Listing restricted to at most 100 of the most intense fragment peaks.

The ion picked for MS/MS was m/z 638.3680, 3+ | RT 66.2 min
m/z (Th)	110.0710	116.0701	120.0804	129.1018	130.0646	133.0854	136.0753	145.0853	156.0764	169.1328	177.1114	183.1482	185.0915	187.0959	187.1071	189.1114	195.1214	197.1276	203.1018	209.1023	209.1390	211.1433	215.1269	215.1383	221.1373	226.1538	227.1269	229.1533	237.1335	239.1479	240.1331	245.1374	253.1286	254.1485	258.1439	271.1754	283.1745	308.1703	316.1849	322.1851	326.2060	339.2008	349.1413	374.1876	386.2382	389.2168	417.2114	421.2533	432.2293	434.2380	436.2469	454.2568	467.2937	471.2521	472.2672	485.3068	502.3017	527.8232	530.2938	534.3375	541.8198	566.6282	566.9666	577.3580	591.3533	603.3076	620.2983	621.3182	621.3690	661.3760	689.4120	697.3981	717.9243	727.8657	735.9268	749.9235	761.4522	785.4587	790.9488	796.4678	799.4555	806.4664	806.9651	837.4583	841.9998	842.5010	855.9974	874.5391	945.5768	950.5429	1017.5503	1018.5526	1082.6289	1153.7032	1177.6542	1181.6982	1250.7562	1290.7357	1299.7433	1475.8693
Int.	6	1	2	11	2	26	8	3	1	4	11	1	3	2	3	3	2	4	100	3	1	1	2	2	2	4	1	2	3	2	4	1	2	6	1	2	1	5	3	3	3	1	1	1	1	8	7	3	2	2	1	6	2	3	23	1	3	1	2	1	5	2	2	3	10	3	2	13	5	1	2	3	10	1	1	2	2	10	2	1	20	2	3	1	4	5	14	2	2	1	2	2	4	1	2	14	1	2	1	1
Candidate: KEKVYIIAHVPVGYLPS, 0.99
Mods: none
Monoisotopic mass: 1912.0822 Da
Precursor error: -0.0 ppm
Bonds covered: 12 of 16
Protein's organism: Homo sapiens
Assigned peaks: 203.1018 (y2), 799.4555 (b14++), 1181.6982 (b10), 855.9974 (b15++), 717.9243 (b13++), 591.3533 (b10++), 136.0753 (immonium Y), 417.2114 (int(PVGY)), 254.1485 (int(PVG)), 110.0710 (immonium H), 308.1703 (int(AHV)), 541.8198 (b9++), 169.1328 (int(VP-CO)), 197.1276 (int(VP)), 240.1331 (b2-H2O), 1082.6289 (b9), 209.1023 (int(AH)), 237.1335 (int(HV)), 316.1849 (y3), 322.1851 (int(IAH)), 185.0915 (y2-H2O), 421.2533 (int(IAHV)), 874.5391 (b7), 530.2938 (int(PVGYL)), 761.4522 (b6), 689.4120 (b12++), 790.9488 (b14-NH3++), 945.5768 (b8), 467.2937 (b4-H2O), 485.3068 (b4), 183.1482 (int(LP-CO)), 386.2382 (b3), 209.1390 (int(HV-CO)), 211.1433 (int(LP)), 1153.7032 (a10), 258.1439 (b2)

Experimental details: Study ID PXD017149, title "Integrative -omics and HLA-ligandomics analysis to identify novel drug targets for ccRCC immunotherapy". Organism of origin: Homo sapiens. HLA class I (W6/32) and class II (Tü39, L243) peptide complexes immunoaffinity purified from tissue; peptides analysed by reversed-phase nanoLC-MS/MS on LTQ Orbitrap, five technical replicates per sample; Proteome Discoverer search, unspecific cleavage, 5% FDR. Experimental condition: material: tumor tissue; clinical group: clear cell renal cell carcinoma; extract: HLA class II peptides (Tü39 and L243 immunoprecipitation). The analysis was done without digesting the sample with a protease. Instrument used: LTQ Orbitrap. Fragmentation used: HCD.